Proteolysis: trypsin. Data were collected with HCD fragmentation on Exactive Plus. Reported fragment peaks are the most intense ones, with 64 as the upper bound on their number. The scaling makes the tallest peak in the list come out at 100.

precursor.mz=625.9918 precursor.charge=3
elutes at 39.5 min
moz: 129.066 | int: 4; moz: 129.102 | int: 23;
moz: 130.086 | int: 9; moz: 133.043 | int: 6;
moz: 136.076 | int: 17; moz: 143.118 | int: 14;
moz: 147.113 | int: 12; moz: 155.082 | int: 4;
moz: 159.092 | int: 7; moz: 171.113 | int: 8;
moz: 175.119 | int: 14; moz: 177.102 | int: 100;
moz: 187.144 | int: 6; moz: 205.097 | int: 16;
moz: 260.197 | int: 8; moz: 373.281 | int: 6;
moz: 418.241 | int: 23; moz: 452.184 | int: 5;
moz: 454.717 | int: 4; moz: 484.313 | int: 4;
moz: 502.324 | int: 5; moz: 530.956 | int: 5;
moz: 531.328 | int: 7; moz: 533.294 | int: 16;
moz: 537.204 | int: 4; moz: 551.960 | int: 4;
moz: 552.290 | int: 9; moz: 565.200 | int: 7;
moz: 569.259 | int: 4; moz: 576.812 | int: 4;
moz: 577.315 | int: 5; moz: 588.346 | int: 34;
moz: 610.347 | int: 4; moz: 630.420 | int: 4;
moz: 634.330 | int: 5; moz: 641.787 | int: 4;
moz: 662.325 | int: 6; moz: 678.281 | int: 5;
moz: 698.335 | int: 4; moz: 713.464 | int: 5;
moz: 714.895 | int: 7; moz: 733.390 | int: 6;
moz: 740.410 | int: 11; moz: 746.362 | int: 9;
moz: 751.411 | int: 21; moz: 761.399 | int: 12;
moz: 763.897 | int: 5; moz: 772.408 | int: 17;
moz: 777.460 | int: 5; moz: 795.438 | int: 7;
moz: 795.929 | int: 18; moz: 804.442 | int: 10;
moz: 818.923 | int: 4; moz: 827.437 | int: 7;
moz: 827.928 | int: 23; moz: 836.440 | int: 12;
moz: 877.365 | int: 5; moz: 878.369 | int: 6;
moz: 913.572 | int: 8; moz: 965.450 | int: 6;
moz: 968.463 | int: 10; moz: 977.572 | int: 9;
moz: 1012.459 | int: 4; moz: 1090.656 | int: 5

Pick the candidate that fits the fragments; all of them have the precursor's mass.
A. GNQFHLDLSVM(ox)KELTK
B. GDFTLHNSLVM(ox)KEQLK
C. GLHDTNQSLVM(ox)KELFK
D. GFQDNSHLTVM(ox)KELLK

D, peptide GFQDNSHLTVM(ox)KELLK.

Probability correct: 99%
Labelled peaks: 147.113: y1, 260.197: y2, 373.281: y3, 187.144: y3++, 502.324: y4, 630.420: y5, 777.460: y6, 977.572: y8, 1090.656: y9, 714.895: y12++, 772.408: y13++, 836.440: y14++, 205.097: b2, 129.102: y1-H2O, 130.086: y1-NH3, 484.313: y4-H2O, 913.572: y8-CH4SO, 740.410: y13-CH4SO++, 763.897: y13-NH3++, 804.442: y14-CH4SO++, 827.437: y14-H2O++, 827.928: y14-NH3++, 177.102: a2
Looks chimeric with: GQEHPIVM(ox)GC(cam)YGIGVSR (3+), giving 175.119: y1, 418.241: y4, 531.328: y5, 588.346: y6, 662.325: b6, 751.411: y7, 761.399: b7, 965.450: b9, 968.463: y9